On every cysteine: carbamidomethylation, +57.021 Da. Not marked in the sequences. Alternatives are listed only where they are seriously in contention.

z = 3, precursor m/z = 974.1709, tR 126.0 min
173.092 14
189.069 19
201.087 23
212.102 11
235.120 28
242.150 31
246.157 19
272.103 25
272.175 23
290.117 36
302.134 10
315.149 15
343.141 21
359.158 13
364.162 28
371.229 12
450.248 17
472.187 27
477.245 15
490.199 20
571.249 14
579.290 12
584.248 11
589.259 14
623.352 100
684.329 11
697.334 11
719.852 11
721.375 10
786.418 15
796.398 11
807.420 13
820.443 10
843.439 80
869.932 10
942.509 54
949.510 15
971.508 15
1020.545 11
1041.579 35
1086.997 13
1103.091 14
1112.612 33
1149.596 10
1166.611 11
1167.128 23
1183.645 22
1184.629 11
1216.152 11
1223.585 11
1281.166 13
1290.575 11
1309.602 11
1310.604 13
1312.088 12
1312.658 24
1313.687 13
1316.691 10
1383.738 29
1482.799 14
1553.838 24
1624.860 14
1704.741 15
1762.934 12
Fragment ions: 623.352 -> y(5), 786.418 -> y(6) +Y, 843.439 -> y(7) +G, 942.509 -> y(8) +V, 1041.579 -> y(9) +V, 1112.612 -> y(10) +A, 1183.645 -> y(11) +A, 1383.738 -> y(13) +AE, 1482.799 -> y(14) +V, 1553.838 -> y(15) +A, 1624.860 -> y(16) +A, 1166.611 -> y(23)^2+, 1216.152 -> y(24)^2+ +V, 189.069 -> b(2) +MG, 290.117 -> b(3) +T, 490.199 -> b(5) +AE, 589.259 -> b(6) +V, 684.329 -> b(14)^2+, 719.852 -> b(15)^2+ +A, 1149.596 -> b(24)^2+, 371.229 -> y(3)-H2O, 272.103 -> b(3)-H2O, 343.141 -> b(4)-H2O, 472.187 -> b(5)-H2O, 571.249 -> b(6)-H2O, 173.092 -> TA internal, 201.087 -> AE internal, 235.120 -> PH internal, 242.150 -> AAV internal, 302.134 -> TAE internal, 359.158 -> GTAE internal, 364.162 -> PHE internal, 477.245 -> PHEI internal
Candidate peptides:
1. MGTAEVESALVAHAAVAEAAVVGYPHEIK: 99%
Modified residues: none; Molecular formula: C129H206N34O41S; Calculated monoisotopic mass: 2919.4800 Da; Precursor error: +3.7 ppm; Share of listed intensity explained: 66%; Bonds covered: 15 of 28; Protein match: Acetyl-coenzyme A synthetase (acs, Q5LSF5); Location: 533-561; Organism: Ruegeria pomeroyi; Measured neutral mass: 2919.491 Da; Order not fixed by the main ion series: M1-G2, A4-E5, E7-H13, A17-E18, P25-K29

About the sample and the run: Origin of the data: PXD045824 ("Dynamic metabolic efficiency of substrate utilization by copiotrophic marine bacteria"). Organisms in this study: Alteromonas macleodii and Ruegeria pomeroyi DSS-3. Cleavage enzyme: trypsin. Instrument = Orbitrap Fusion.